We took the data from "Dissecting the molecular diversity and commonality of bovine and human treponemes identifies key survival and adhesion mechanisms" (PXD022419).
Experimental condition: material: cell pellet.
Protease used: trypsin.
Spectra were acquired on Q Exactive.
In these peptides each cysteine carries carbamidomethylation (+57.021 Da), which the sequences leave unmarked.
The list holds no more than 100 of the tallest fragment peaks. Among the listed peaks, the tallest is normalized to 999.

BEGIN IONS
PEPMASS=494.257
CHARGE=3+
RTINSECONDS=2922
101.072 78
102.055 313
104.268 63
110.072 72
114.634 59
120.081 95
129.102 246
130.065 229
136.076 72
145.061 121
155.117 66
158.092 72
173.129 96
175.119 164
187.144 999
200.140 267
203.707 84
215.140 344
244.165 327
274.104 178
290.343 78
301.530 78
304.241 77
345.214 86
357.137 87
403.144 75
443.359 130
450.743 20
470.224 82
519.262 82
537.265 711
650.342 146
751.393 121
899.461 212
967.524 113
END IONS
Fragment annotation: 187.144 = a2; 537.265 = y5; 215.140 = b2; 102.055 = imm(E); 274.104 = internal SGE; 175.119 = y1; 650.342 = y6; 145.061 = internal SG; 751.393 = y7; 470.224 = b5-H2O; 158.092 = y1-NH3
Candidate: TLSGEIETLSTSSR, probable
Share of listed intensity explained: 54%
Source protein: Methyl-accepting chemotaxis protein (HMPREF9195_01424, A0AA87NLM5)
Residues: 564-577
Order not fixed by the main ion series: T1-L2, S3-E7, S10-S13